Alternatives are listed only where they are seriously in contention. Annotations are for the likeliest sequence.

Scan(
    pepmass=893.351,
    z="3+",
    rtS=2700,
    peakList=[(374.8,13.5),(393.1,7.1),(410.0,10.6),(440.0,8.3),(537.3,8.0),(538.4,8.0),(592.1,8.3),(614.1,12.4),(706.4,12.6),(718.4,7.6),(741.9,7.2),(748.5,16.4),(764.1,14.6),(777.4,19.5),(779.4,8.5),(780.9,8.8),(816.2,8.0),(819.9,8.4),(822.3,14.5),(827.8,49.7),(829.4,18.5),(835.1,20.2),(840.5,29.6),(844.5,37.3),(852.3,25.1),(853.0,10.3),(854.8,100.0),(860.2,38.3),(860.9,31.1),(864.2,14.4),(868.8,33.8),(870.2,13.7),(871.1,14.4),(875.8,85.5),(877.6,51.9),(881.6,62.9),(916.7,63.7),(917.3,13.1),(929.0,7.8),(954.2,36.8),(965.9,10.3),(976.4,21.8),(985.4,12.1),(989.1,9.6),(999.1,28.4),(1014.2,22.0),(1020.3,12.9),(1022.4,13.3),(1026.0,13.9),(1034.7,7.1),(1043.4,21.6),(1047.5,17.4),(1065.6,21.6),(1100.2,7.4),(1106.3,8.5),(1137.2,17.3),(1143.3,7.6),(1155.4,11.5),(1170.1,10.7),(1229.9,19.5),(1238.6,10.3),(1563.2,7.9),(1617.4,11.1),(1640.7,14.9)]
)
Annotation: 537.3 y5; 748.5 y8 +PGG; 877.6 y9 +E; 1014.2 b16^2; 1043.4 b17^2 +G; 1100.2 y20-H3PO4^2; 829.4 b7-NH3; 976.4 b8-NH3; 852.3 b14-H3PO4^2; 1022.4 b18-H3PO4^2; 1155.4 b21-H3PO4^2; 916.7 y16^2 or b15-H3PO4^2; 860.9 parent-H3PO4^3
Putative peptide: QRPSYDVFEDS[Phospho]DDS[Phospho]EPGGPPAPR
Confidence: 0.45
Also possible: QRPS[Phospho]YDVFEDS[Phospho]DDSEPGGPPAPR (0.25); QRPS[Phospho]YDVFEDSDDS[Phospho]EPGGPPAPR (0.10); QRPS[Phospho]Y[Phospho]DVFEDSDDSEPGGPPAPR (0.05); another sequence or form (0.15)
Positional isomers that this scan does not fully resolve.
Precursor neutral mass: 2677.031 Da

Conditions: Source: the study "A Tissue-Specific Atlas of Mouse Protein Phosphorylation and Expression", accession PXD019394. The biological material was derived from Mus musculus. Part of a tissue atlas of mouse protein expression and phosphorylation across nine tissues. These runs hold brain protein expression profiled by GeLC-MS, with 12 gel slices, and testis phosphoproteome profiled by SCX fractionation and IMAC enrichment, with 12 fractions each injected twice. The protease used was trypsin. For these measurements the instrument was LTQ Orbitrap and fragmentation was done by CID. Low-resolution MS/MS; allow 0.5 m/z on fragment masses.